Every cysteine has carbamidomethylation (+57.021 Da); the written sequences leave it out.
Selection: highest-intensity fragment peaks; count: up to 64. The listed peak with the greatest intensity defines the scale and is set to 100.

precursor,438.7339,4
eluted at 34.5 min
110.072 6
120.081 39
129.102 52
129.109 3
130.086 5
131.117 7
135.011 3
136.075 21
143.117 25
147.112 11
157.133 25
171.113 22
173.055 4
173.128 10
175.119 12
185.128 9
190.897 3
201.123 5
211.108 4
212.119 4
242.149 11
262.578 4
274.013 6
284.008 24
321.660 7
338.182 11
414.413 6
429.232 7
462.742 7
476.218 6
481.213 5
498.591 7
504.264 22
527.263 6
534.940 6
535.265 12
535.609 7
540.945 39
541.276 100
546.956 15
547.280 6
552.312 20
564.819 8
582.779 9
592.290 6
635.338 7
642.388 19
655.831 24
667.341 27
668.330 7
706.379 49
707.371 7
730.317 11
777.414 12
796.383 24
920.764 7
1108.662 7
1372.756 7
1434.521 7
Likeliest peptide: IQSIKEEKEDITYR
How sure: almost certain, 99%
Modifications: none
Formula: C76H126N20O27
Monoisotopic mass: 1750.9101 Da
Mass error: -2.1 ppm
Protein: Unconventional myosin-IXb (MYO9B, Q13459)
Position in protein: 1970-1983
Taxon: Homo sapiens
Fragment ions:
136.075 → Imm-Y
175.119 → y1
242.149 → b2
338.182 → y2
462.742 → y7^2
504.264 → y12^3
527.263 → y8^2
552.312 → y4
582.779 → y9-H2O^2
592.290 → b10-NH3^2
655.831 → y10^2
667.341 → y5
796.383 → y6

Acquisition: The sample was obtained from Homo sapiens. For digestion, trypsin was used. Method used for fragmentation: HCD.